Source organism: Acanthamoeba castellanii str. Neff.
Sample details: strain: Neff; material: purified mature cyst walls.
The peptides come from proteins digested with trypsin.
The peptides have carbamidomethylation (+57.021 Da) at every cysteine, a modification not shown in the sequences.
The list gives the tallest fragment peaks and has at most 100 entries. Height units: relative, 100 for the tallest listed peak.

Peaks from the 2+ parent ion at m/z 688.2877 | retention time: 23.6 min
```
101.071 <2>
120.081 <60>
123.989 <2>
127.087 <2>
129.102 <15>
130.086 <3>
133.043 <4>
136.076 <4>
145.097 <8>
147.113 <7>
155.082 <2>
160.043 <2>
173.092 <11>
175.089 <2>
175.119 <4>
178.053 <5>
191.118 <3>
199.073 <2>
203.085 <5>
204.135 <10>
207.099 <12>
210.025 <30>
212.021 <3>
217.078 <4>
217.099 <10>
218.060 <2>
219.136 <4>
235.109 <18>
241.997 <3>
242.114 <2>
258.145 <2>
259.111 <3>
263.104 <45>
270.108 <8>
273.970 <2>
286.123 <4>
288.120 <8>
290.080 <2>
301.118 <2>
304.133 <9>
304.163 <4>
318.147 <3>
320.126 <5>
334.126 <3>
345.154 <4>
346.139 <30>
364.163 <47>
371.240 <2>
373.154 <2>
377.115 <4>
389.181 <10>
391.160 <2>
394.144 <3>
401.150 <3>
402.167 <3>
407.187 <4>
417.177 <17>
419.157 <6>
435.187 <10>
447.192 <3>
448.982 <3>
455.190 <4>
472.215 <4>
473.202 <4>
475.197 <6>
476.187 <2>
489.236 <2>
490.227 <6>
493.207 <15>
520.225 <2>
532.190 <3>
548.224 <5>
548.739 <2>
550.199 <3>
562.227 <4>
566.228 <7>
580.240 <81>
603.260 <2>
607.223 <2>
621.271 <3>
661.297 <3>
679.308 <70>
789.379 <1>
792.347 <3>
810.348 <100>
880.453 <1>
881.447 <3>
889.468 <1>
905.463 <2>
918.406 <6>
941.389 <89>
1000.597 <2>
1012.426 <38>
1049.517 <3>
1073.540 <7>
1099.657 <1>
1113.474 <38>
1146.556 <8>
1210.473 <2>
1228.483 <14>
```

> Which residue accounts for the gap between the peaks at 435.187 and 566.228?
The two peaks differ by 131.041; this matches methionine (M), residue mass 131.040.

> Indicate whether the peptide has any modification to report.
None.

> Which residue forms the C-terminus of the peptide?
K, lysine.

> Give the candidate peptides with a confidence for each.
1. FDTAMMVSECGK (prob. 0.99)

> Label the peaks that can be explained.
  810.348 y7
  941.389 y8
  580.240 y5
  679.308 y6
  120.081 F immonium
  364.163 y3
  263.104 b2
  1113.474 y10
  346.139 b3-18
  235.109 a2
  417.177 b4-18
  129.102 y1-18
  493.207 y4
  173.092 int(TA)
  204.135 y2
  435.187 b4
  304.133 int(TAM)
  145.097 int(TA-28)
  270.108 int(DTA-18)
  288.120 int(DTA)
  147.113 y1
  566.228 b5
  475.197 y4-18
  419.157 int(DTAM)
  203.085 int(AM)
  562.227 y5-18
  377.115 int(SEC)
  286.123 int(TAM-18)
  133.043 C(cam) immonium
  661.297 y6-18
  130.086 y1-17
  334.126 int(AMM)
  318.147 int(MVS)
  447.192 int(MVSE)
  155.082 int(TA-18)
  175.089 int(AM-28)
  290.080 int(EC)
  218.060 int(CG)

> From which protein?
Pyridoxamine 5'phosphate oxidase family superfamily protein (ACA1_170220, L8HFI3), residues 25 to 36.

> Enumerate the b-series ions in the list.
b2, b4 and b5.

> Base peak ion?
That's y7 at m/z 810.348, in other words the last 7 residues (MVSECGK), charge 1+.